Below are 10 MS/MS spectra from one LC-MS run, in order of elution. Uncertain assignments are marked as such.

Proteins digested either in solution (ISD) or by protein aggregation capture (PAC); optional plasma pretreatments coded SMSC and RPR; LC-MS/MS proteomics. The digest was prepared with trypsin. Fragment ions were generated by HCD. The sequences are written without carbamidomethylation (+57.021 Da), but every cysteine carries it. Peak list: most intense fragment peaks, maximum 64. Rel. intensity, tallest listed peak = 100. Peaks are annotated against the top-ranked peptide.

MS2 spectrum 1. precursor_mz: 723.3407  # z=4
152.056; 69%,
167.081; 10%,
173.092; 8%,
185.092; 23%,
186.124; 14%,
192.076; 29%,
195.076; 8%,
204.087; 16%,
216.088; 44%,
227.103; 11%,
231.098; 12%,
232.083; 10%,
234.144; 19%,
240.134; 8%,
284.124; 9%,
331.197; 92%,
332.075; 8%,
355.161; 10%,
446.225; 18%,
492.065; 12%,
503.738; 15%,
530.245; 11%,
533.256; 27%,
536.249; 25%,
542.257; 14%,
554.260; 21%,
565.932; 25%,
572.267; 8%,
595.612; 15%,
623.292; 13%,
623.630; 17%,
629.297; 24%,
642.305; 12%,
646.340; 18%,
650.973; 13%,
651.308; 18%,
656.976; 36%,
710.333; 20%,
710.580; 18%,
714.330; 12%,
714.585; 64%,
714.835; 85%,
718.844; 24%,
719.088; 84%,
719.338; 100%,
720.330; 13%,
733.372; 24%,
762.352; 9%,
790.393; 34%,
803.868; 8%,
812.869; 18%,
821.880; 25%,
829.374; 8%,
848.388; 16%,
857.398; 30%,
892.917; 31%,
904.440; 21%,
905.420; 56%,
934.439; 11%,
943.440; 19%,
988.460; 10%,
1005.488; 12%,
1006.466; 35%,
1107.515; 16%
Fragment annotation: {"y(2) +SK": 234.144, "y(3) +P": 331.197, "y(4) +D": 446.225, "y(5) +S": 533.256, "y(6) +L": 646.340, "y(7) +S": 733.372, "y(8) +G": 790.393, "y(9) +N": 904.440, "y(10) +T": 1005.488, "b(5)": 572.267, "b(7) +QE": 829.374, "b(15)^2": 821.880, "b(16)^2 +A": 857.398, "b(17)^2 +A": 892.917, "b(17)^3": 595.612, "b(18)^2 +T": 943.440, "b(18)^3": 629.297, "y(10)-NH3": 988.460, "b(5)-H2O": 554.260, "b(14)-H2O^2": 762.352, "b(15)-H2O^2": 812.869, "b(16)-H2O^2": 848.388, "b(18)-H2O^2": 934.439, "a(2)": 231.098, "prec-H2O^4": 718.844, "prec-NH3^4": 719.088, "int. PS-H2O": 167.081, "int. TA": 173.092, "int. PS": 185.092, "int. GK": 186.124, "int. PE": 227.103, "int. PEG": 284.124, "int. PEGA": 355.161, "prec-NH3^4 isotope": 719.338}
Possible peptides: {"EEGKQQEKPEGAETTAATTNGSLSDPSK": "99%"}

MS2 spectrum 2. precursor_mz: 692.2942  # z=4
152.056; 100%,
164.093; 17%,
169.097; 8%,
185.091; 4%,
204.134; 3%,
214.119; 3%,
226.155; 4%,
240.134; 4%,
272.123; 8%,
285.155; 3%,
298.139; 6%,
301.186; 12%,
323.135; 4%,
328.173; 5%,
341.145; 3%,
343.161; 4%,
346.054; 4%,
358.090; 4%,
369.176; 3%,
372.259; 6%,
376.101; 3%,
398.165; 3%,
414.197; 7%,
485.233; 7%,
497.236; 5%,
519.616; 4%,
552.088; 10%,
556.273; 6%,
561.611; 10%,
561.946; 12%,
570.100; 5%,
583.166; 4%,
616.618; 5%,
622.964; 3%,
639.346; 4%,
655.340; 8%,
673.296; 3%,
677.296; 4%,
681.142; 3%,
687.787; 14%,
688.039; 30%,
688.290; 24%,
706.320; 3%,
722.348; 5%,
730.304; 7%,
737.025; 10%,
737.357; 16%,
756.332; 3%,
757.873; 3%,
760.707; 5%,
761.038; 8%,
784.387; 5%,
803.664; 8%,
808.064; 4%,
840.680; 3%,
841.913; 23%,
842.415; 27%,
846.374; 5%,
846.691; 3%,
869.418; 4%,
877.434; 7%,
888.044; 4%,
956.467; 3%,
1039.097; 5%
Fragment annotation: {"y(2) +GK": 204.134, "y(3) +P": 301.186, "y(7)": 706.320, "y(16)^2": 846.374, "y(20)^3": 730.304, "y(22)^3 +GY": 803.664, "b(3)-NH3": 341.145, "b(4)-NH3": 398.165, "prec-H2O^4": 687.787, "prec-NH3^4": 688.039, "prec-NH3^4 isotope": 688.290}
Possible peptides: {"QTQGYCAEHPEGGICKEDSGCTPGK": "90%"}
Further peaks fit a co-eluting peptide: AAEAAAAPAESAAPAAGEEPSKEEGEPKK (4+, m/z 691.84): b(3) 272.123, b(4) 343.161, y(3) 372.259, b(5) 414.197, b(6) 485.233, b(7) 556.273

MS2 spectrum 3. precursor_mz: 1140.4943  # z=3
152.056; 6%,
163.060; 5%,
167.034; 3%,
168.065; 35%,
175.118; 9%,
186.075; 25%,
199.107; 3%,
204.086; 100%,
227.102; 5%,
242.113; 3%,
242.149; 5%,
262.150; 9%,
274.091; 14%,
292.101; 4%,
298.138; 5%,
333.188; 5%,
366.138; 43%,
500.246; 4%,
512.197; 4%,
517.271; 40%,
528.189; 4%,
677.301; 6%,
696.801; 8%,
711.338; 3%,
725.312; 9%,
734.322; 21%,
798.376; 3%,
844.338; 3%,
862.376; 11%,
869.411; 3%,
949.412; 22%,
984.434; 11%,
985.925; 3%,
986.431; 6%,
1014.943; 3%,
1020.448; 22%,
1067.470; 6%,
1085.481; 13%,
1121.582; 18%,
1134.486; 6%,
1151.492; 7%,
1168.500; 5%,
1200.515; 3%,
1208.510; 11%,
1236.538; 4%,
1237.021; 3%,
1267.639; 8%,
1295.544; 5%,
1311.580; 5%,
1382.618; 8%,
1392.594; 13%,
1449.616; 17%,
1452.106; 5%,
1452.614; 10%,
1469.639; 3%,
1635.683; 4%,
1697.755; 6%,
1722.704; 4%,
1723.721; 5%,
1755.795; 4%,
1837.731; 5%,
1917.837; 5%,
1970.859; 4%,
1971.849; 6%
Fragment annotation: {"y(1) +R": 175.118, "y(2) +S": 262.150, "y(3) +A": 333.188, "y(5) +PS": 517.271, "y(6) +C": 677.301, "y(7) +G": 734.322, "y(8) +Q": 862.376, "y(9) +S": 949.412, "y(10) +A": 1020.448, "y(11) +M": 1151.492, "y(12) +G": 1208.510, "y(13) +S": 1295.544, "y(14) +P": 1392.594, "y(14)^2": 696.801, "y(15) +G": 1449.616, "y(15)^2": 725.312, "y(17) +GE": 1635.683, "y(18) +S": 1722.704, "y(19) +D": 1837.731, "b(2) +LQ": 242.149, "b(7)": 711.338, "b(8) +S": 798.376, "b(9) +A": 869.411, "b(10) +D": 984.434, "b(11) +T": 1085.481, "b(13) +PE": 1311.580, "b(14) +A": 1382.618, "b(15) +S": 1469.639, "b(17) +LD": 1697.755, "b(20) +SGE": 1970.859, "b(20)^2": 985.925, "b(25)^2": 1200.515, "b(30)^2": 1452.106, "y(5)-NH3": 500.246, "b(11)-H2O": 1067.470, "b(15)-NH3": 1452.614, "prec-H2O^3": 1134.486, "int. TP": 199.107, "int. PE": 227.102, "int. GPS": 242.113, "int. PEA": 298.138, "b(20)^2 isotope": 986.431, "y(18) isotope": 1723.721, "b(20) isotope": 1971.849}
Possible peptides: {"LQGTSSHSADTPEASLDSGEGPSGMASQGCPSASR": "99%"}

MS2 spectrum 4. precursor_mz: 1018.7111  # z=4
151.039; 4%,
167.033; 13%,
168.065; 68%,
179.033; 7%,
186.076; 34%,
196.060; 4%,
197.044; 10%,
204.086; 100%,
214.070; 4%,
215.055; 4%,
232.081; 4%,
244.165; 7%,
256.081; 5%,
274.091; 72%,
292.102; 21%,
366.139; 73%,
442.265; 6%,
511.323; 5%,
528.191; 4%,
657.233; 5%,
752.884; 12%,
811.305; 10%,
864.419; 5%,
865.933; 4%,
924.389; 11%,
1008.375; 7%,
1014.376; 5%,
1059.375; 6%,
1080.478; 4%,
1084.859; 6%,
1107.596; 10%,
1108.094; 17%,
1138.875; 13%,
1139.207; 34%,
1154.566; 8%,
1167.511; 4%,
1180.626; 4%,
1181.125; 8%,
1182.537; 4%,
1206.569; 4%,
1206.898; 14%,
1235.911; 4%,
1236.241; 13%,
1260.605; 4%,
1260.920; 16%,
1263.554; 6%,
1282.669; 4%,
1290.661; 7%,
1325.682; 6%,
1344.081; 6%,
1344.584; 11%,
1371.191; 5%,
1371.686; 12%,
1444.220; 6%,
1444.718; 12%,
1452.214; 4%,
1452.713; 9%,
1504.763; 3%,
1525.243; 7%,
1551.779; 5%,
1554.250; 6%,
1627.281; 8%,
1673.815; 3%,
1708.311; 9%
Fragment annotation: none made
Possible peptides: no peptide assigned
Several fragments fit a peptide of similar m/z: KYGGSVGSQPPPVAPEPGPVPSSPSQEPPTK (3+, m/z 1019.18): y(4) 442.265, b(9) 864.419, y(11) 1154.566, b(14) 1325.682, y(15) 1504.763, b(16) 1551.779

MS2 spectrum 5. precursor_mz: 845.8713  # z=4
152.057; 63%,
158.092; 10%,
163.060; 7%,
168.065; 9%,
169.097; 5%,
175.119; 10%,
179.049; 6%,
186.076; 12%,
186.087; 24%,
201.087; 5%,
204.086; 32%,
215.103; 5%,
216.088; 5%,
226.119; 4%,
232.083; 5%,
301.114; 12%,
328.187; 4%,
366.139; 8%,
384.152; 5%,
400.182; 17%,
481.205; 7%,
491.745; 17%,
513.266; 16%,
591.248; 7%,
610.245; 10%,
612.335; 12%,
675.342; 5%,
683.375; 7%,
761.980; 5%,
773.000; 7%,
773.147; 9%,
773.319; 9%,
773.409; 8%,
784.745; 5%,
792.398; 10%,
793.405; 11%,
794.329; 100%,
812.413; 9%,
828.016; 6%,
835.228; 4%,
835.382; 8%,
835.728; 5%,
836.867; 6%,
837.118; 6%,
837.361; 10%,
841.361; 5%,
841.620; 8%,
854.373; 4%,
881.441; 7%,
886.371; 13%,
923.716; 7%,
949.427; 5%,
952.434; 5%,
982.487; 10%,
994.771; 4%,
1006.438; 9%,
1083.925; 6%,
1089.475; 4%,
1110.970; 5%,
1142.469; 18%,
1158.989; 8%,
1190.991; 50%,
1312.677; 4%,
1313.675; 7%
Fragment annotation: {"y(1) +R": 175.119, "y(6)": 675.342, "y(9) +GNC": 1006.438, "y(15)^2": 886.371, "y(15)^3": 591.248, "y(20)^2": 1142.469, "y(20)^3": 761.980, "y(21)^2 +P": 1190.991, "y(21)^3": 794.329, "y(22)^3 +T": 828.016, "y(25)^3 +AES": 923.716, "y(30)^3": 1089.475, "b(2) +NA": 186.087, "b(3) +D": 301.114, "b(4) +V": 400.182, "b(5) +L": 513.266, "b(6) +V": 612.335, "b(7) +A": 683.375, "b(8) +E": 812.413, "y(15)-CH4SO^2": 854.373, "y(21)-CH4SO^2": 1158.989, "b(9)-H2O": 881.441, "b(10)-H2O": 982.487, "a(2)": 158.092, "prec-H2O^4": 841.361, "prec-NH3^4": 841.620, "int. AE": 201.087, "int. DV": 215.103, "int. DVL": 328.187, "int. PGND": 384.152, "int. PPGND": 481.205, "int. PPGNDE": 610.245}
Possible peptides: {"NADVLVAESTPPGNDEPYTEQM[+15.9949]GNCGEKGER": "99%"}

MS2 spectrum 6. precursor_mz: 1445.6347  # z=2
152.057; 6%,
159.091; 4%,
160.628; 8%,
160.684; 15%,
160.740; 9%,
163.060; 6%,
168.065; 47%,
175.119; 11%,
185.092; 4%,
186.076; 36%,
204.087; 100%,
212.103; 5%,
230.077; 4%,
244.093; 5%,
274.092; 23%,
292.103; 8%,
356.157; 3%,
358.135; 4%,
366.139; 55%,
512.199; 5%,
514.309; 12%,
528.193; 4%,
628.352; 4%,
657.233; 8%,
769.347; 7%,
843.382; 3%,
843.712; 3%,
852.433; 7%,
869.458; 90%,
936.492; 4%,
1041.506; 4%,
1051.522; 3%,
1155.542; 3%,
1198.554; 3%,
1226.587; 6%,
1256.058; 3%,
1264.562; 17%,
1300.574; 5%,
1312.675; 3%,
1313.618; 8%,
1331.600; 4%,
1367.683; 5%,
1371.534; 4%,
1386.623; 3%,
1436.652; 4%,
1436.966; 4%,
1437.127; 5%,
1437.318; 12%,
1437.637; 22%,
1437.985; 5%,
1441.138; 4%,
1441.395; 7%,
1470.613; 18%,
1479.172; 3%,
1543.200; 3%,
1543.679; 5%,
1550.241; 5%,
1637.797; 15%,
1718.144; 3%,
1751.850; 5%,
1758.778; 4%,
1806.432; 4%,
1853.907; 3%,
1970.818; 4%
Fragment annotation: {"y(1) +R": 175.119, "y(4) +PNK": 514.309, "y(5) +N": 628.352, "y(8) +PGS": 869.458, "y(10) +GD": 1041.506, "y(12) +GQ": 1226.587, "y(13) +S": 1313.618, "y(16) +PNL": 1637.797, "y(17) +N": 1751.850, "b(2) +ND": 230.077, "b(3) +Q": 358.135, "y(8)-NH3": 852.433, "prec-NH3^2": 1437.127, "int. PGSN": 356.157, "W immonium": 159.091}
Possible peptides: {"NDQDTWDYTNPNLSGQGDPGSNPNKR": "90%"}

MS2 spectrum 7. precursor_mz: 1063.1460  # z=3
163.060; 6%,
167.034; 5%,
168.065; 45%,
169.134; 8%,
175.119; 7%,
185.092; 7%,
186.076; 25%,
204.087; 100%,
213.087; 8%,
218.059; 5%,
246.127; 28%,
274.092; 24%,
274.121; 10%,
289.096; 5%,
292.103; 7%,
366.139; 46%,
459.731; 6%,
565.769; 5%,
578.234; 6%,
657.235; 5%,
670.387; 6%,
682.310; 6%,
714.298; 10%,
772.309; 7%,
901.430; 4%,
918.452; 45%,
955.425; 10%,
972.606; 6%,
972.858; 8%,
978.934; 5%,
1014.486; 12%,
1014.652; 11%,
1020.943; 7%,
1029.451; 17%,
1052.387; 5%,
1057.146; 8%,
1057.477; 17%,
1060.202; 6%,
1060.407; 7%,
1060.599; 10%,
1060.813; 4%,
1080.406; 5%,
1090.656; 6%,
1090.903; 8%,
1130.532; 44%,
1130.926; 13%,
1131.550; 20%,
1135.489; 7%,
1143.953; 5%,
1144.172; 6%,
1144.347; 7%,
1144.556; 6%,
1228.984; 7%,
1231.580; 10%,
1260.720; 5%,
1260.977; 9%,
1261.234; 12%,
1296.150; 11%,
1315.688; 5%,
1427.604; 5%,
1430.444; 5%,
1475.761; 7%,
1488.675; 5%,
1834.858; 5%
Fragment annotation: {"y(9)": 918.452, "y(9)^2": 459.731, "y(11) +PD": 1130.532, "y(11)^2": 565.769, "y(12) +T": 1231.580, "y(14) +EQ": 1488.675, "b(2) +GC": 218.059, "b(17)^2": 978.934, "b(18)^2 +T": 1029.451, "b(20)^2 +PD": 1135.489, "y(9)-NH3": 901.430, "b(6)-H2O": 657.235, "b(18)-NH3^2": 1020.943, "prec-H2O^3": 1057.146, "prec-NH3^3": 1057.477}
Possible peptides: {"GCQTNNGFVHNEDILEQTPDPGSSTDNLK": "60%"}

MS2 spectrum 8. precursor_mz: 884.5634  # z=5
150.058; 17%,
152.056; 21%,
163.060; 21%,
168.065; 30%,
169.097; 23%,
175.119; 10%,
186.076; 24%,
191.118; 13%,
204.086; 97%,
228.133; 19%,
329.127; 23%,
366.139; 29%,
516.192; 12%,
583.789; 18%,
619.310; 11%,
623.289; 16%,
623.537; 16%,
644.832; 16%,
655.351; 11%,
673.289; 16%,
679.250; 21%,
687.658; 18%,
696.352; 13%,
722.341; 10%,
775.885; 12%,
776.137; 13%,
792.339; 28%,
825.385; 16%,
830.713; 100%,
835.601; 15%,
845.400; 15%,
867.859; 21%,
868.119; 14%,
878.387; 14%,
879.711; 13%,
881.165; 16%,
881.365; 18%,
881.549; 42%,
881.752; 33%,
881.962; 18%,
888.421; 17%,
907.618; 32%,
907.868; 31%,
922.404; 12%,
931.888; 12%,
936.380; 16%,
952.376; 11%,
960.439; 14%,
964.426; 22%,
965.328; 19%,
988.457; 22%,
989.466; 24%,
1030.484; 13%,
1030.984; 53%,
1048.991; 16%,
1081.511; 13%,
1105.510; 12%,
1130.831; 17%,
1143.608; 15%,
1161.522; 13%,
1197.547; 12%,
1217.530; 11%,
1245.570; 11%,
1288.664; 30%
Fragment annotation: {"y(18)^2": 1030.984, "y(18)^3": 687.658, "y(19)^2 +T": 1081.511, "y(20)^2 +C": 1161.522, "y(22)^2 +PA": 1245.570, "y(22)^3": 830.713, "b(5)": 516.192, "b(6) +Y": 679.250, "b(7) +L": 792.339, "b(8) +C": 952.376, "y(14)-H2O^2": 845.400, "prec-NH3^5": 881.165, "int. CPA": 329.127, "prec-NH3^5 isotope": 881.365}
Possible peptides: {"LDDGDYLCEDGCQNNCPACTPGQAQHYEGDRLCGMLTK": "60%"}

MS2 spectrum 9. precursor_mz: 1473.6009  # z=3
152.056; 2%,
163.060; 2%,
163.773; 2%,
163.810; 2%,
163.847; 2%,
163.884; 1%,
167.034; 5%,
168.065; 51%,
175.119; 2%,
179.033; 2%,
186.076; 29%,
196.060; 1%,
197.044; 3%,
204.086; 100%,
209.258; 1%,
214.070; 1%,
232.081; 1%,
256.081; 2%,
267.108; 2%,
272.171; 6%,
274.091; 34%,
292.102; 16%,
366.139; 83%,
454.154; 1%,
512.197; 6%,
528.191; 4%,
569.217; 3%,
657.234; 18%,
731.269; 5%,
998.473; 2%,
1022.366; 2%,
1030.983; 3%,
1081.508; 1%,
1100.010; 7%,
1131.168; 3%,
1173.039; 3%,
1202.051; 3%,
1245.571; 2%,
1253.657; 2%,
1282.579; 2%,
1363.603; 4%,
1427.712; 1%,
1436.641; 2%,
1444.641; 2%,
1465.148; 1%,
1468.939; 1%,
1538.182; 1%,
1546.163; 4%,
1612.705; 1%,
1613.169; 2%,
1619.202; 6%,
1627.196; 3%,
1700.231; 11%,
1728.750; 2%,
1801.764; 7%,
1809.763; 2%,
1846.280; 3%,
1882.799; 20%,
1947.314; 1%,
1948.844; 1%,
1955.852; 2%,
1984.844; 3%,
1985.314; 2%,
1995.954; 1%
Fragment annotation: {"y(18)^2": 1030.983, "y(19)^2 +T": 1081.508, "y(22)^2 +PAC": 1245.571}
Possible peptides: {"LDDGDYLCEDGCQNNCPACTPGQAQHYEGDRLCGMLTK": "60%"}

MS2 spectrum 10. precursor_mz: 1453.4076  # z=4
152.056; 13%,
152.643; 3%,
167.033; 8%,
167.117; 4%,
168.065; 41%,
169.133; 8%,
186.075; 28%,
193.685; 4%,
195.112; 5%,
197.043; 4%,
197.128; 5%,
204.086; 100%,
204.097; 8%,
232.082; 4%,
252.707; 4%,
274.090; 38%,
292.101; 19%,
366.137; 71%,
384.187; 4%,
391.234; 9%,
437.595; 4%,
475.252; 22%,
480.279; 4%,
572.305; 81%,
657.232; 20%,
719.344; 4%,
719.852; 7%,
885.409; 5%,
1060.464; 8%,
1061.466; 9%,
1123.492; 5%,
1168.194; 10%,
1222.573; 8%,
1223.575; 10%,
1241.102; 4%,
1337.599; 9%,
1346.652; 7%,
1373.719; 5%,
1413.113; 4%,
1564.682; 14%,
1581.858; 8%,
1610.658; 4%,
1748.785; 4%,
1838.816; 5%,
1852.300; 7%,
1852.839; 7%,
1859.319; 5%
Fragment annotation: none made
Possible peptides: unassigned